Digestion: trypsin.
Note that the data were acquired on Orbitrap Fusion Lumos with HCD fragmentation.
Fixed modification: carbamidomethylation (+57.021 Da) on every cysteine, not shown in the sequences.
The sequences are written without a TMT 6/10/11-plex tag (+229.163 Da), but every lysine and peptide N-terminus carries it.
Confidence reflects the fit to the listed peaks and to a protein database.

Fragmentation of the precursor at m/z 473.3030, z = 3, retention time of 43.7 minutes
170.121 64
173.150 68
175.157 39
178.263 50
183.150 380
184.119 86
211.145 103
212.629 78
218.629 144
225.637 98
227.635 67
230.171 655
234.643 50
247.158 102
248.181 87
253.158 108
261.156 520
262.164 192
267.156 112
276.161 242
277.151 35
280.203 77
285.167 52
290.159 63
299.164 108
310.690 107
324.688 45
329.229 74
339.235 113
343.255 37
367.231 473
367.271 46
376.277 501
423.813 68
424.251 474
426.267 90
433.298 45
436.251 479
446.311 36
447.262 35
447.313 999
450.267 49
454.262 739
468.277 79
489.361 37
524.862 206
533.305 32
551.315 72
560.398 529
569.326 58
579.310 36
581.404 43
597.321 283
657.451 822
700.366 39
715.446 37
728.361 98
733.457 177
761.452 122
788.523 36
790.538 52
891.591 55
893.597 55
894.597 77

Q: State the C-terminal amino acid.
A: It is lysine (K).

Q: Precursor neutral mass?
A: 1416.887 Da, calculated as (m/z − 1.00728) × 3.

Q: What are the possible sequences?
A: HSPPIPLAK
Confidence: 0.99

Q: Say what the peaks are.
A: internal-PI-28 183.150; b1^2 184.119; internal-PI 211.145; b2-18^2 218.629; b2^2 227.635; cleaved tag 230.171; b3-18^2 267.156; b3^2 276.161; b4^2 324.688; y4^2 329.229; a1 339.235; b1 367.231; y1 376.277; a2 426.267; b2-18 436.251; y2 447.313; b2 454.262; b3-18 533.305; b3 551.315; y3 560.398; y4 657.451; a5 733.457; b5 761.452

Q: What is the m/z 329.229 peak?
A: The peak at m/z 329.229 is assigned to y4^2, which represents the last 4 residues (PLAK), charge 2+.

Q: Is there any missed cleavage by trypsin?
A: No, none.

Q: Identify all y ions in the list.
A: y1, y2, y3 and y4.